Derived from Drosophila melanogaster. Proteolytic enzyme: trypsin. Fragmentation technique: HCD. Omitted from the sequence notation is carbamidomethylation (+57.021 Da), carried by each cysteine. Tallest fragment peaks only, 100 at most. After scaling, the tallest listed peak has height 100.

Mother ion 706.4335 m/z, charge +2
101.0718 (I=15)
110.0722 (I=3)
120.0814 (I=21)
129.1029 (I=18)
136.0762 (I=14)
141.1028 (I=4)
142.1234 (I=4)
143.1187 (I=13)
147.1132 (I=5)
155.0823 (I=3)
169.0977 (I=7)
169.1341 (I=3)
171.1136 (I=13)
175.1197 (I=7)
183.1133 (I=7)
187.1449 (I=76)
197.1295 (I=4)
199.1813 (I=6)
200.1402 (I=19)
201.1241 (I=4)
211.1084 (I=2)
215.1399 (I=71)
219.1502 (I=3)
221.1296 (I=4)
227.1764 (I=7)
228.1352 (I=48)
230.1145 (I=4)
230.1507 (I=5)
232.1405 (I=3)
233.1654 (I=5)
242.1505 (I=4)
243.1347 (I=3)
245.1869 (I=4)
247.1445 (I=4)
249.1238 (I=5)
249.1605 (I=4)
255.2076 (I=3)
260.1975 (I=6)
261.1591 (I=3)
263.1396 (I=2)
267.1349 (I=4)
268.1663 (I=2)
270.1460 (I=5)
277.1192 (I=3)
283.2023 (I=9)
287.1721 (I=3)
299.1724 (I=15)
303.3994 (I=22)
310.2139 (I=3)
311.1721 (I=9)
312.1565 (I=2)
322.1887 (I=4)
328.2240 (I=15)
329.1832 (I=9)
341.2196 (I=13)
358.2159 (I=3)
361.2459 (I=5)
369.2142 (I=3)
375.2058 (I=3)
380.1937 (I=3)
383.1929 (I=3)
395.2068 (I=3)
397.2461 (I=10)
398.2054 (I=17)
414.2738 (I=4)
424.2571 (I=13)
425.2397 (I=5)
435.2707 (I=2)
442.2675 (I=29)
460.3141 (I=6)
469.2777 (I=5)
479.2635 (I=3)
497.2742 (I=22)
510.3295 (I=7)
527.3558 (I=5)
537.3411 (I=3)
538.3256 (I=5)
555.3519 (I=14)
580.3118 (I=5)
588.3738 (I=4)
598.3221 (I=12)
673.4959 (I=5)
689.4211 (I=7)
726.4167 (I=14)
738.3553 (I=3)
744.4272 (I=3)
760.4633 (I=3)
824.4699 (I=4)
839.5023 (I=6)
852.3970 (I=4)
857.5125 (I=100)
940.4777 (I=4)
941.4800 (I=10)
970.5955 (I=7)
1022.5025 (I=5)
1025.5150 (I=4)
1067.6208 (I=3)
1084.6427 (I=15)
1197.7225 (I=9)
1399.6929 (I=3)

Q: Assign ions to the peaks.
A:
260.1975  y2
361.2459  y3
460.3141  y4
588.3738  y5
689.4211  y6
760.4633  y7
857.5125  y8
970.5955  y9
1084.6427  y10
1197.7225  y11
215.1399  b2
328.2240  b3
442.2675  b4
555.3519  b5
839.5023  y8-18
1067.6208  y10-17
197.1295  b2-18
310.2139  b3-18
424.2571  b4-18
425.2397  b4-17
537.3411  b5-18
538.3256  b5-17
187.1449  a2
414.2738  a4
527.3558  a5
141.1028  int(PA-28)
169.0977  int(PA)
183.1133  int(VT-18)
199.1813  int(LL-28)
200.1402  int(LN-28)
201.1241  int(VT)
227.1764  int(LL)
228.1352  int(LN)
230.1145  int(TQ)
230.1507  int(TK)
270.1460  int(PAT)
311.1721  int(TQV-18)
329.1832  int(TQV)
341.2196  int(LLN)
398.2054  int(PATQ)
497.2742  int(PATQV)
598.3221  int(PATQVT)
101.0718  Q immonium

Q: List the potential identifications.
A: TLLNIPATQVTKL [0.99]

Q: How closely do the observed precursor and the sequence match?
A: We calculate m/z 706.4296, so the error is +5.5 ppm.

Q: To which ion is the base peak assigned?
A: The peak at m/z 857.5125 is the ion y8, which here means the last 8 residues (PATQVTKL), charge 1+.

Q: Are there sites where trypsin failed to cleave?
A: 1 left uncut: after K12.